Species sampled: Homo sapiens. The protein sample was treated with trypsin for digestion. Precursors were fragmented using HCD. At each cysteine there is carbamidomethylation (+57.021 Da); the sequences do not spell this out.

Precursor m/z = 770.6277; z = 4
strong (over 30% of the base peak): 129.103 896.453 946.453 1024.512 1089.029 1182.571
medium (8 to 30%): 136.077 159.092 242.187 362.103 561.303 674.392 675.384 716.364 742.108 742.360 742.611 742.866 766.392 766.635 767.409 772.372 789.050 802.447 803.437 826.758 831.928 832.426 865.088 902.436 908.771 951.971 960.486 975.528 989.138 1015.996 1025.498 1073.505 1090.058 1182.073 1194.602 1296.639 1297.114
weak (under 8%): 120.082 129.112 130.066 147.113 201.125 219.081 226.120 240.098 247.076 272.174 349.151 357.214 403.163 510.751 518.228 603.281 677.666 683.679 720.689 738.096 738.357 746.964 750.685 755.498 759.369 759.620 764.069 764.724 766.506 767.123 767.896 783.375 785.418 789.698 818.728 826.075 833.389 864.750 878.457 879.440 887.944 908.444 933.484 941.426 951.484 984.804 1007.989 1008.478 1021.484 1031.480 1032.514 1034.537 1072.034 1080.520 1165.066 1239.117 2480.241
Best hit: IKDMDLWEQQEEERITTMQLEREK picked at isotope +1 [very likely]
Modifications: none
Molecular formula: C130H212N36O46S2
Monoisotopic mass: 3077.4798 Da
Backbone bonds with an ion: 17 of 23
Protein's organism: Homo sapiens
Fragment annotation: 147.113 [y1], 561.303 [y4], 674.392 [y5], 802.447 [y6], 933.484 [y7], 1034.537 [y8], 767.409 [y12^2+], 831.928 [y13^2+], 896.453 [y14^2+], 960.486 [y15^2+], 1024.512 [y16^2+], 1089.029 [y17^2+], 1182.073 [y18^2+], 826.075 [y19^3+], 946.453 [y22^3+], 989.138 [y23^3+], 742.108 [y23^4+], 242.187 [b2], 357.214 [b3], 603.281 [b5], 716.364 [b6], 902.436 [b7], 1031.480 [b8], 1073.505 [b17^2+], 129.103 [y1-H2O], 130.066 [y2-NH3^2+], 785.418 [y6-NH3], 887.944 [y14-NH3^2+], 951.484 [y15-H2O^2+], 951.971 [y15-NH3^2+], 1015.996 [y16-NH3^2+], 1080.520 [y17-NH3^2+], 362.103 [int DMD], 159.092 [imm(W)], 742.360 [y23^4+ isotope], 742.611 [y23^4+ 2nd isotope], 742.866 [y23^4+ 3rd isotope], 832.426 [y13^2+ isotope], 1182.571 [y18^2+ isotope]